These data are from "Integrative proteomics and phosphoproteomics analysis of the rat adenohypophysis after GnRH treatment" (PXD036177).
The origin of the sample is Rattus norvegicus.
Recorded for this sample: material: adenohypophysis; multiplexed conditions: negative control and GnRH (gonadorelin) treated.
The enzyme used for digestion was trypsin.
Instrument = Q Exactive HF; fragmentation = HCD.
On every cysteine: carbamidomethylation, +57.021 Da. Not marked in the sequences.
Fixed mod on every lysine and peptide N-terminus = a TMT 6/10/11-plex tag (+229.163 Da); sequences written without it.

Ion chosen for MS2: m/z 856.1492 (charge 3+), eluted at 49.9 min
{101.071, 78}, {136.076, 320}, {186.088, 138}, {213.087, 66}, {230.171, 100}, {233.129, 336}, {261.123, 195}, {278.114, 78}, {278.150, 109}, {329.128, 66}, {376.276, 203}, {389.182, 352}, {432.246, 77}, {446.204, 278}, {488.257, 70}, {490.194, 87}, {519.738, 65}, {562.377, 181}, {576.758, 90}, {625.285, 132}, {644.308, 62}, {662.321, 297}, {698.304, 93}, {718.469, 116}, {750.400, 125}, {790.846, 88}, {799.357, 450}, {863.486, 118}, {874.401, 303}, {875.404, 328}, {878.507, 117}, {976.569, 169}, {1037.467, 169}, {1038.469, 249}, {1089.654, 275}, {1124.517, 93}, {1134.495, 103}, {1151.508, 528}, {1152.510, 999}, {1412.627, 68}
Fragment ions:
mz,ion
101.07,imm(Q)
136.08,imm(Y)
230.17,cleaved tag
329.13,internal PCA
376.28,y1
562.38,y3
718.47,y5
750.40,b5
863.49,b6
878.51,y6
976.57,b7
1089.65,b8
Candidates, best first:
1) TGAQYILLPCASALCGVSVK, probability 90%
PTMs: only the fixed ones
Formula: C108[13C]8H194N26[15N]2O32S2
Calculated monoisotopic mass: 2565.4064 Da
Error: +7.5 ppm
Cleavages seen: 8 of 19
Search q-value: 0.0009